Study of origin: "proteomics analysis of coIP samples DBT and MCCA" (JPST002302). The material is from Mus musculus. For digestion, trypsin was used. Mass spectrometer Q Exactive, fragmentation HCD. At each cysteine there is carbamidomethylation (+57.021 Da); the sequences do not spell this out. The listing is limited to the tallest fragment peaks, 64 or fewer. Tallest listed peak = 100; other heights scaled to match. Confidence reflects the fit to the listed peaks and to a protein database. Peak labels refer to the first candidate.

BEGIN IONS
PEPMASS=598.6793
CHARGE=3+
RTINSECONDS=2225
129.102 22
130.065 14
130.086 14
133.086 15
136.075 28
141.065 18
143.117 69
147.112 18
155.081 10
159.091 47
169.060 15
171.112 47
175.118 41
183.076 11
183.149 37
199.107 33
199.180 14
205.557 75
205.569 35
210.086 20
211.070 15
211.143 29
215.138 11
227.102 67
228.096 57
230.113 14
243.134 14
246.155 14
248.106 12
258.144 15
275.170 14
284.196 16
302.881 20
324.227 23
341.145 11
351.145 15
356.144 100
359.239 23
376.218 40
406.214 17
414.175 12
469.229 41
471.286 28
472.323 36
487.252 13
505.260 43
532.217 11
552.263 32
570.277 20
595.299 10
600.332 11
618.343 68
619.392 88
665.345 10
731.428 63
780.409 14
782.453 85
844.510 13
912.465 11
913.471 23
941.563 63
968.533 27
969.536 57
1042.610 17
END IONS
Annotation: y1 (147.112) | y2 (275.170) | y3 (376.218) | y4 (505.260) | y5 (618.343) | y6 (731.428) | y7 (844.510) | y8 (941.563) | y8(2+) (471.286) | y9 (1042.610) | b2 (171.112) | b3 (284.196) | y1-18 (129.102) | y1-17 (130.086) | y2-17 (258.144) | y4-18 (487.252) | y5-18 (600.332) | a2 (143.117) | internal-LLP (324.227) | internal-PEE (356.144) | internal-LPEE (469.229) | internal-PEELT (570.277)
Plausible peptides:
#1 GLLPEELTPLILETQK, confident
PTMs: none
Formula: C82H140N18O26
Calculated monoisotopic mass: 1793.0186 Da
Cleavages seen: 11 of 15
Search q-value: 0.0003
Source protein: Electron transfer flavoprotein subunit alpha, mitochondrial (Etfa, Q99LC5)
Location: 86-101
Neutral mass: 1793.016 Da
Order not shown by the fragments: G1-L2, P4-L7